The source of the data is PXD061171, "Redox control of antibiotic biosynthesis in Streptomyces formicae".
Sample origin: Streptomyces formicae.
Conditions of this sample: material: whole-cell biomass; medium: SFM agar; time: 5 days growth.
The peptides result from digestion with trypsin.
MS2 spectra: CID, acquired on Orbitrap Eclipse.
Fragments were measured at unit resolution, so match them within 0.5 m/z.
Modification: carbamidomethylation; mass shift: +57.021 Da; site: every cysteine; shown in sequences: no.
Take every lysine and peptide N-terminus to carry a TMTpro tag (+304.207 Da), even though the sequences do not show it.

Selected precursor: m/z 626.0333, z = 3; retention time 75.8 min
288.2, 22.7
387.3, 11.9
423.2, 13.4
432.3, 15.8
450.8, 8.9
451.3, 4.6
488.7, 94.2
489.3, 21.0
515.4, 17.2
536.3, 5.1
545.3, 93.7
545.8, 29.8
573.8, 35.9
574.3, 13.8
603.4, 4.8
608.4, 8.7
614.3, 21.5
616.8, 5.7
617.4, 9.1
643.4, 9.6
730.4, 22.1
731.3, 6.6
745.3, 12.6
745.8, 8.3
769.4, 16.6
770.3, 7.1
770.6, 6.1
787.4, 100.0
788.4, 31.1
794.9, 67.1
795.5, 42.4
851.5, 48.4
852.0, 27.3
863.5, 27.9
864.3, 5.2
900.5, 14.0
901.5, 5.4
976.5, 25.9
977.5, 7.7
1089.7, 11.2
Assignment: ITGGTELLGSQQVLR (confident, 99%)
Modified residues: only the fixed ones
Molecular formula: C75[13C]7H143N21[15N]2O26
Theoretical neutral mass: 1875.0750 Da
Cleavages seen: 9 of 14
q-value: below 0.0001
Species: Streptomyces formicae
Precursor neutral mass: 1875.078 Da
Matched peaks: 288.2 is y2+, 387.3 is y3+, 432.3 is b6++, 450.8 is y8++, 488.7 is b7++, 515.4 is y4+, 536.3 is b8-H2O++, 545.3 is b8++, 573.8 is b9++, 608.4 is b10-H2O++, 617.4 is b10++, 643.4 is y5+, 730.4 is y6+, 731.3 is y6+ isotope, 745.3 is b12++, 769.4 is y7-H2O+, 770.3 is y7-H2O+ isotope, 787.4 is y7+, 788.4 is y7+ isotope, 794.9 is b13++, 851.5 is b14++, 863.5 is b6+, 864.3 is b6+ isotope, 900.5 is y8+, 901.5 is y8+ isotope, 976.5 is b7+, 977.5 is b7+ isotope, 1089.7 is b8+